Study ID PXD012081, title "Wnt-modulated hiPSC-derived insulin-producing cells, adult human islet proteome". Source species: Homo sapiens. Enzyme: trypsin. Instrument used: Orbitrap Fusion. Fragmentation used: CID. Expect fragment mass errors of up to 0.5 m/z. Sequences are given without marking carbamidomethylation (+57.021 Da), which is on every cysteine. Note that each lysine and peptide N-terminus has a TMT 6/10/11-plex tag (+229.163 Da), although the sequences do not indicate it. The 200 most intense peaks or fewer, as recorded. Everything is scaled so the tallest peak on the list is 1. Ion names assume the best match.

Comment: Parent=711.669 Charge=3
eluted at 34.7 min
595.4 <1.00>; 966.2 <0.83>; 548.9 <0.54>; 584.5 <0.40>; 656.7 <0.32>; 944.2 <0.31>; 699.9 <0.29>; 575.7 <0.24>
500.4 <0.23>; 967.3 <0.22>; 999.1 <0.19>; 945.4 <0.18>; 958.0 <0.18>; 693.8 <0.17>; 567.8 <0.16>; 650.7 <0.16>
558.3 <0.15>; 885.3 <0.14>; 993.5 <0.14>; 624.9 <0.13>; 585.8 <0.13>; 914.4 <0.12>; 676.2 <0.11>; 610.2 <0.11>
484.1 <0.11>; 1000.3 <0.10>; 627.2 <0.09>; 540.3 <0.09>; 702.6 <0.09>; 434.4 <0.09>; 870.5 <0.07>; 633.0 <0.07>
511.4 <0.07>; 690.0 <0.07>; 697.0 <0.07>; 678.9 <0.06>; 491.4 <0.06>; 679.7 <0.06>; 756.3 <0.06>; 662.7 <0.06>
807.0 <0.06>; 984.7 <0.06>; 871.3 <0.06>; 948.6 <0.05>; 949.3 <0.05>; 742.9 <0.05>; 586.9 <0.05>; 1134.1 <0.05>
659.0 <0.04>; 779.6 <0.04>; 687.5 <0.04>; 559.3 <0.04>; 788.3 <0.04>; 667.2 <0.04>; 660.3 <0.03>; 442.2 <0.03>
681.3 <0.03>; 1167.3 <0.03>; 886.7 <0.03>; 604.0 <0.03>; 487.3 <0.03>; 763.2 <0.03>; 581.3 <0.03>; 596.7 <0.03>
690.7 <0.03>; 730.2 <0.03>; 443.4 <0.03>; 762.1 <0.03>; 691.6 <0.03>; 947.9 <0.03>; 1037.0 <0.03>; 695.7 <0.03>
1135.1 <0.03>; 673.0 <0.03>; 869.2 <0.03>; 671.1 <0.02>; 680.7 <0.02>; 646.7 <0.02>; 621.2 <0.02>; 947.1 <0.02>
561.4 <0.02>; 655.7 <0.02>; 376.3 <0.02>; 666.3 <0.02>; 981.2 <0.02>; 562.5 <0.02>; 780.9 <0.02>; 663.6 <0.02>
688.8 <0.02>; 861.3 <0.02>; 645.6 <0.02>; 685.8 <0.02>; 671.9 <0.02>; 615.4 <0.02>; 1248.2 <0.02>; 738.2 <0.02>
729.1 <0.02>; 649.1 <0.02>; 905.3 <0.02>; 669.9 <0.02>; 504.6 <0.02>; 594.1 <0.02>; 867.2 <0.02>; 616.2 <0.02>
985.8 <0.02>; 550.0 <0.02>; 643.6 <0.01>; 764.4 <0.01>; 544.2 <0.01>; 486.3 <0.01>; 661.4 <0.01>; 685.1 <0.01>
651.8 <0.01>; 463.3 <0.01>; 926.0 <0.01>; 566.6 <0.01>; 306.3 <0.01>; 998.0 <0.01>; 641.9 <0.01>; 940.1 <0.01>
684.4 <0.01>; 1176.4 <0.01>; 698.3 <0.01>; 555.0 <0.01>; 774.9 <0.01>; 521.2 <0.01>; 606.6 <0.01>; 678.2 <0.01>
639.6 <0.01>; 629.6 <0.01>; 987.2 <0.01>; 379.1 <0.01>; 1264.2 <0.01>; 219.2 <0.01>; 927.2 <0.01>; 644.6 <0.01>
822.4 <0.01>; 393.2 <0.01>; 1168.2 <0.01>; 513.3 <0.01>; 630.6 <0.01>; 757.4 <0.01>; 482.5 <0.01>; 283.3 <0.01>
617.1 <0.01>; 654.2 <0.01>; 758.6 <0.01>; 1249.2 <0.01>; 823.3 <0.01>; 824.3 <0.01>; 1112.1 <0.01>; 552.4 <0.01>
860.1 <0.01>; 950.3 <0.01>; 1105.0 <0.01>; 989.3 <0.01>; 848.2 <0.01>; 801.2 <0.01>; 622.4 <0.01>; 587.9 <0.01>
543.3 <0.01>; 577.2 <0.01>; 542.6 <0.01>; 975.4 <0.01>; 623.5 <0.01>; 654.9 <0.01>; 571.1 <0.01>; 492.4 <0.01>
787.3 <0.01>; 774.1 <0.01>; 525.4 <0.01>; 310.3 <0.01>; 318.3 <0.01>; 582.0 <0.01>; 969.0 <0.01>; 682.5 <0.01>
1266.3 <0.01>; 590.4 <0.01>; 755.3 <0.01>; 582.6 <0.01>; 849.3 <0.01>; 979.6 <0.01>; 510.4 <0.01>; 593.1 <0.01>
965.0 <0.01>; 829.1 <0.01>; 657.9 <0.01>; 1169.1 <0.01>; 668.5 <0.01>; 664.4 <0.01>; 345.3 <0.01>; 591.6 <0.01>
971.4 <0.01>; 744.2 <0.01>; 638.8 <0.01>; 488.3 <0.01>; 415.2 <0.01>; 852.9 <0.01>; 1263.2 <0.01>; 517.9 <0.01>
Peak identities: 671.1 [y6], 869.2 [y8 +PT], 966.2 [y9 +P], 487.3 [b3 +AGE], 558.3 [b4 +A], 756.3 [b6 +PT], 885.3 [b7 +E], 999.1 [b8 +N], 500.4 [b8++], 548.9 [b9++ +P], 1167.3 [b10 +A], 584.5 [b10++], 681.3 [b12++ +PP], 627.2 [a5], 488.3 [b3 M+1], 559.3 [b4 M+1], 757.4 [b6 M+1], 967.3 [y9 M+1], 1168.2 [b10 M+1]
Best candidate: AGEAPTENPAPPTQQSSAE, carrying a sodium ion in place of a proton (+21.982 Da) at an undetermined site, 40%
Neutral mass: 2131.985 Da